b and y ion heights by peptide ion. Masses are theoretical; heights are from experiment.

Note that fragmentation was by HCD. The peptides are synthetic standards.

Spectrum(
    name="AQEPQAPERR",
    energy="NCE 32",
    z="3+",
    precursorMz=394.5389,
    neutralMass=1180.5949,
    mass_to_charge=[166.11, 175.12, 200.10, 279.16, 314.68, 331.22, 378.71, 426.20, 427.24, 491.76, 555.79, 557.32, 628.35, 722.35, 756.41, 853.46],
    rel=[40, 220, 240, 50, 60, 120, 70, 10, 999, 280, 50, 90, 50, 30, 20, 20],
    ion=["y2++", "y1", "b2", "y4++", "y5++", "y2", "y6++", "b4", "y7++", "y8++", "y9++", "y4", "y5", "b7", "y6", "y7"]
)

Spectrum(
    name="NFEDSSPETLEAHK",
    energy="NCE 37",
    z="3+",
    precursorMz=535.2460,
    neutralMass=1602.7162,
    mass_to_charge=[147.11, 262.12, 284.17, 299.17, 349.70, 355.21, 391.16, 414.22, 462.74, 484.25, 506.19, 506.26, 549.77, 593.22, 597.34, 607.29, 680.25, 698.38, 827.43, 924.48, 1011.51, 1098.54, 1213.57],
    rel=[200, 300, 559, 30, 30, 470, 140, 10, 999, 440, 40, 170, 30, 20, 370, 30, 20, 719, 280, 689, 100, 60, 30],
    ion=["y1", "b2", "y2", "y5++", "y6++", "y3", "b3", "y7++", "y8++", "y4", "b4", "y9++", "y10++", "b5", "y5", "y11++", "b6", "y6", "y7", "y8", "y9", "y10", "y11"]
)

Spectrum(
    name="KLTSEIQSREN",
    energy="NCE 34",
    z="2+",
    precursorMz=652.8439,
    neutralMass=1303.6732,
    mass_to_charge=[133.06, 242.19, 343.23, 418.20, 430.27, 505.24, 522.30, 559.31, 586.82, 633.30, 672.39, 746.38, 800.45, 875.42, 962.45, 1063.50, 1176.59],
    rel=[87, 239, 87, 43, 33, 130, 43, 54, 87, 261, 43, 304, 22, 130, 391, 999, 348],
    ion=["y1", "b2", "b3", "y3", "b4", "y4", "b9++", "b5", "b10++", "y5", "b6", "y6", "b7", "y7", "y8", "y9", "y10"]
)

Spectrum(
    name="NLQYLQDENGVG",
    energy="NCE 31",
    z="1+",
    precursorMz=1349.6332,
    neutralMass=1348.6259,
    mass_to_charge=[228.13, 356.19, 475.21, 519.26, 632.34, 718.30, 760.40, 875.43, 1004.47, 1175.53],
    rel=[240, 999, 20, 639, 170, 60, 30, 30, 30, 50],
    ion=["b2", "b3", "y5", "b4", "b5", "y7", "b6", "b7", "b8", "b10"]
)

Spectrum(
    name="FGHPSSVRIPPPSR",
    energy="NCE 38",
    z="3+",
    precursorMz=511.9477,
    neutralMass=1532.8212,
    mass_to_charge=[175.12, 277.16, 342.16, 359.20, 456.26, 461.29, 491.27, 504.80, 548.32, 553.31, 596.84, 665.37, 666.39, 693.88, 1078.58],
    rel=[180, 10, 110, 20, 50, 10, 10, 20, 70, 180, 999, 40, 60, 40, 20],
    ion=["y1", "y5++", "b3", "y3", "y4", "y8++", "b9++", "y9++", "y10++", "y5", "y11++", "y12++", "y6", "y13++", "b10"]
)

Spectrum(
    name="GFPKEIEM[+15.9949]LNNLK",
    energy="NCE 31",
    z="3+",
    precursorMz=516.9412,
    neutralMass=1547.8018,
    mass_to_charge=[147.11, 205.10, 260.20, 374.24, 374.70, 488.28, 559.29, 601.37, 624.34, 672.37, 672.86, 748.40, 801.41, 877.44, 990.53, 1119.57],
    rel=[90, 160, 40, 40, 20, 160, 20, 170, 190, 20, 999, 110, 30, 90, 90, 150],
    ion=["y1", "b2", "y2", "y3", "y6++", "y4", "b5", "y5", "y10++", "b6", "y11++", "y6", "b7", "y7", "y8", "y9"]
)

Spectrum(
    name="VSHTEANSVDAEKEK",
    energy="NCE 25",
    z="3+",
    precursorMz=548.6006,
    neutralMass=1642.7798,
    mass_to_charge=[147.11, 187.11, 276.16, 302.67, 324.17, 360.18, 370.17, 404.25, 409.72, 413.69, 425.21, 453.23, 463.22, 510.25, 520.74, 533.29, 545.77, 554.26, 556.25, 604.33, 610.29, 620.78, 625.29, 660.82, 684.82, 719.36, 729.35, 739.34, 749.34, 772.86, 818.43, 826.37, 905.46, 925.44, 1040.46],
    rel=[60, 70, 20, 60, 60, 110, 40, 50, 100, 190, 30, 100, 30, 50, 70, 50, 50, 40, 20, 180, 50, 10, 60, 240, 10, 999, 220, 130, 70, 120, 110, 330, 60, 20, 20],
    ion=["y1", "b2", "y2", "y5++", "b3", "y6++", "b7++", "y3", "y7++", "b8++", "b4", "y8++", "b9++", "y9++", "b10++", "y4", "y10++", "b5", "b11++", "y5", "y11++", "b12++", "b6", "y12++", "b13++", "y6", "y13++", "b7", "b14++", "y14++", "y7", "b8", "y8", "b9", "b10"]
)

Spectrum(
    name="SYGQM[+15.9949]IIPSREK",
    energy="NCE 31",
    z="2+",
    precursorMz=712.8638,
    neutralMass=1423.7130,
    mass_to_charge=[147.11, 251.10, 308.12, 432.26, 436.18, 495.28, 519.29, 559.31, 583.22, 587.82, 616.34, 669.35, 696.30, 729.43, 809.39, 842.51, 989.54, 1174.62],
    rel=[40, 100, 20, 20, 50, 40, 30, 30, 60, 130, 999, 30, 70, 280, 30, 170, 100, 40],
    ion=["y1", "b2", "b3", "y3", "b4", "y8++", "y4", "y9++", "b5", "y10++", "y5", "y11++", "b6", "y6", "b7", "y7", "y8", "y10"]
)

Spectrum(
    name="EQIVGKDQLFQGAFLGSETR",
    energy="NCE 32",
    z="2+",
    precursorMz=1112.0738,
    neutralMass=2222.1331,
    mass_to_charge=[175.12, 258.11, 276.17, 371.19, 405.21, 470.26, 492.24, 527.28, 549.26, 662.35, 663.35, 770.40, 809.42, 848.94, 877.45, 880.45, 898.46, 926.98, 937.47, 983.52, 1011.55, 1047.55, 1065.53, 1158.62, 1212.60, 1286.67, 1325.68, 1453.74, 1568.77, 1696.87, 1753.89, 1852.96],
    rel=[94, 999, 312, 718, 62, 125, 125, 31, 500, 250, 62, 187, 312, 156, 343, 156, 125, 281, 624, 156, 94, 62, 437, 31, 624, 31, 250, 250, 312, 62, 156, 31],
    ion=["y1", "b2", "y2", "b3", "y3", "b4", "y4", "b5", "y5", "y6", "y12++", "b7", "y7", "y15++", "y16++", "y8", "b8", "y17++", "y9", "y18++", "b9", "y19++", "y10", "b10", "y11", "b11", "y12", "y13", "y14", "y15", "y16", "y17"]
)

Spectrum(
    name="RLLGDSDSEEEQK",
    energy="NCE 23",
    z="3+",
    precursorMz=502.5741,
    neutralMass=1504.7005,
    mass_to_charge=[147.11, 270.19, 275.17, 278.17, 321.68, 331.65, 375.17, 379.20, 383.28, 404.21, 422.71, 432.68, 440.30, 476.20, 533.26, 551.75, 555.32, 616.28, 642.36, 662.30, 749.33, 757.38, 844.42, 864.36, 951.39, 973.46],
    rel=[260, 200, 170, 30, 80, 40, 519, 120, 619, 220, 150, 80, 210, 130, 999, 90, 929, 90, 470, 819, 949, 929, 180, 270, 40, 150],
    ion=["y1", "b2", "y2", "b5++", "b6++", "y5++", "y6++", "b7++", "b3", "y3", "b8++", "y7++", "b4", "y8++", "y4", "b10++", "b5", "b11++", "b6", "y5", "y6", "b7", "b8", "y7", "y8", "b9"]
)

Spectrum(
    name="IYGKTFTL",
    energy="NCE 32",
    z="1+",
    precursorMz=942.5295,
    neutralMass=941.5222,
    mass_to_charge=[233.15, 277.15, 334.18, 462.27, 563.32, 609.36, 666.38, 710.39, 811.43, 829.45],
    rel=[150, 450, 260, 420, 999, 410, 390, 549, 579, 430],
    ion=["y2", "b2", "b3", "b4", "b5", "y5", "y6", "b6", "b7", "y7"]
)

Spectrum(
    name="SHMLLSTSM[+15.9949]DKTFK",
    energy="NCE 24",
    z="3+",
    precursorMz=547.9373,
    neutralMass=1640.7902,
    mass_to_charge=[147.11, 225.10, 356.14, 530.75, 582.31, 587.29, 643.84, 709.36, 872.42, 1060.50],
    rel=[143, 571, 214, 143, 143, 214, 285, 999, 71, 71],
    ion=["y1", "b2", "b3", "y9++", "b5", "y10++", "y11++", "y12++", "y7", "y9"]
)

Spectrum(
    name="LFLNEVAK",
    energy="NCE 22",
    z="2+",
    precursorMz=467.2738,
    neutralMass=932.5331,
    mass_to_charge=[147.11, 218.15, 261.16, 317.22, 337.20, 374.24, 410.73, 446.26, 560.30, 673.39, 820.46],
    rel=[20, 30, 380, 20, 10, 30, 60, 20, 160, 999, 250],
    ion=["y1", "y2", "b2", "y3", "y6++", "b3", "y7++", "y4", "y5", "y6", "y7"]
)

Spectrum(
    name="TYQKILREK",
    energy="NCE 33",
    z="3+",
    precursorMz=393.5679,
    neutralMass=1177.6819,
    mass_to_charge=[147.11, 265.12, 276.16, 329.72, 393.76, 432.26, 457.79, 539.32, 545.34, 658.42, 786.52, 914.58],
    rel=[470, 60, 60, 40, 160, 240, 110, 200, 679, 999, 549, 50],
    ion=["y1", "b2", "y2", "y5++", "y6++", "y3", "y7++", "y8++", "y4", "y5", "y6", "y7"]
)